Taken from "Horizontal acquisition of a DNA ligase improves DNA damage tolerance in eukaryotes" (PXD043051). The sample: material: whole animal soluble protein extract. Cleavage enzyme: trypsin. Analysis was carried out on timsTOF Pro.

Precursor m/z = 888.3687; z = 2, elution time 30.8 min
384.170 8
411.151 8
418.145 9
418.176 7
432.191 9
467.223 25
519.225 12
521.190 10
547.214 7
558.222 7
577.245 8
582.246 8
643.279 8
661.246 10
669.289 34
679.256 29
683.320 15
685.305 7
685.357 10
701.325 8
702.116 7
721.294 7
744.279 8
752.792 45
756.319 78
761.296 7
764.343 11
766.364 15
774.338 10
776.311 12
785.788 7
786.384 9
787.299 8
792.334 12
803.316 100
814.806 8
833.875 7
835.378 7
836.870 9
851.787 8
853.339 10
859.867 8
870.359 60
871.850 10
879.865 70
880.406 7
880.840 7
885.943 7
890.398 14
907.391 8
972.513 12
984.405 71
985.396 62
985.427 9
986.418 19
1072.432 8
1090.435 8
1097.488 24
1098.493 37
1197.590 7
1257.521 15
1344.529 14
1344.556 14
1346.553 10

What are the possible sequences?
GITC(cam)SC(cam)LNNSSDEYR
Est. probability: 99%
Not ruled out: nothing close

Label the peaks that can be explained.
432.191 = b(4) | 467.223 = y(3) | 519.225 = b(5) | 582.246 = y(4) | 661.246 = b(6)-18 | 669.289 = y(5) | 679.256 = b(6) | 744.279 = y(12)-17(2+) | 752.792 = y(12)(2+) | 756.319 = y(6) | 764.343 = a(7) | 774.338 = b(7)-18 | 792.334 = b(7) | 803.316 = y(13)(2+) | 853.339 = y(7)-17 | 859.867 = y(14)(2+) | 870.359 = y(7) | 879.865 = precursor-17(2+) | 984.405 = y(8) | 1090.435 = b(10)-17 | 1097.488 = y(9) | 1257.521 = y(10) | 1344.556 = y(11)

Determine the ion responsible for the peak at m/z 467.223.
Peak at m/z 467.223, assigned y(3): the last 3 residues (EYR), charge 1+.

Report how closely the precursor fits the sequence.
The mass error is -1.2 ppm, as the calculated m/z is 888.3698.

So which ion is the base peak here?
m/z: 803.316 | Ion: y(13)(2+) | Description: the last 13 residues (TCSCLNNSSDEYR), charge 2+